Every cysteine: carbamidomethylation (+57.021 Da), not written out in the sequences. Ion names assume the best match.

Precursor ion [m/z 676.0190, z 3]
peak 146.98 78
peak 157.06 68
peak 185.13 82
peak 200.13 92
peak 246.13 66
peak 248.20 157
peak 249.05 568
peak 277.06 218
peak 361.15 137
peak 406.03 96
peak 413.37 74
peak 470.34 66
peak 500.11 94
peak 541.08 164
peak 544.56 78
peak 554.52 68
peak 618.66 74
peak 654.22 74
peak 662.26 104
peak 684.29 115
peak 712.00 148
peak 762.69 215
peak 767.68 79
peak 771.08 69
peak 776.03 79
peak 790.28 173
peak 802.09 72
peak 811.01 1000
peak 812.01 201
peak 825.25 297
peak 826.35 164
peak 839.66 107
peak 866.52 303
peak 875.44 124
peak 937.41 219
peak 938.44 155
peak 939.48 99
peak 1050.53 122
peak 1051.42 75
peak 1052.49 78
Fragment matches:
  811.01 y15++
  249.05 a2+
  866.52 y16-H2O++
  937.41 y8+
  277.06 b2+
  762.69 y14++
  790.28 y7+
  541.08 y15+++
  248.20 y2+
  938.44 y8+ iso1
  712.00 y13++
  361.15 y3+
  875.44 y16++
  1050.53 y9+
  662.26 y6+
  406.03 b3+
  776.03 b14++
  146.98 y1+
  1051.42 y9+ iso1
  618.66 b11++
  654.22 y12++
Proposed peptide: LYEPTDGSIIFKGEDITK
Estimated confidence: 99%
Calculated monoisotopic mass: 2025.0306 Da; Mass error: +2.2 ppm; Explained intensity: 68%; Species: Filifactor alocis; Measured neutral mass: 2025.035 Da; Order taken from the database: L1-Y2, G7-I9, G13-E14

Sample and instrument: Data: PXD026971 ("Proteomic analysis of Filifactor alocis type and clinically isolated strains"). The sample under study is from Filifactor alocis. Experimental condition: material: cells; medium: fastidious anaerobe agar; time: 3 days; extract: tryptic digest (PreOmics iST). The peptides come from proteins digested with trypsin. Spectra from Orbitrap Fusion, fragmentation method HCD. Fragments were measured at unit resolution, so match them within 0.5 m/z.